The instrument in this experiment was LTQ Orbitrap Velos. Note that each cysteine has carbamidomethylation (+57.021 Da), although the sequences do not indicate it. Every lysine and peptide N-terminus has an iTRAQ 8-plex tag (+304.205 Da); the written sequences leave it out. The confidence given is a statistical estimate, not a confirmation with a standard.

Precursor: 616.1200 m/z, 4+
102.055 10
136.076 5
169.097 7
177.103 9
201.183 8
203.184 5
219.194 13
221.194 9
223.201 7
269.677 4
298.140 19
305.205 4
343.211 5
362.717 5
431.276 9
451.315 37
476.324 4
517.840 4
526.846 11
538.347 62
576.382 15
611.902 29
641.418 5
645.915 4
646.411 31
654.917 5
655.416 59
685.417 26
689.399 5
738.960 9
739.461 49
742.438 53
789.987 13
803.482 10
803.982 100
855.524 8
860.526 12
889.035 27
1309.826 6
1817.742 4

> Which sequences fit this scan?
TKLTVASPAELGFSK
Estimated probability: 0.99

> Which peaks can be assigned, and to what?
imm(E) 102.055
internal-PA 169.097
y(2)++ 269.677
internal-PAE 298.140
y(3)++ 343.211
y(4)-H2O++ 362.717
y(1)+ 451.315
b(3)++ 476.324
b(4)-H2O++ 517.840
b(4)++ 526.846
y(2)+ 538.347
b(5)++ 576.382
b(6)++ 611.902
b(7)-H2O++ 646.411
b(7)++ 655.416
y(3)+ 685.417
b(9)++ 739.461
y(4)+ 742.438
b(10)++ 803.982
y(5)+ 855.524
b(11)++ 860.526
b(12)++ 889.035
b(7)+ 1309.826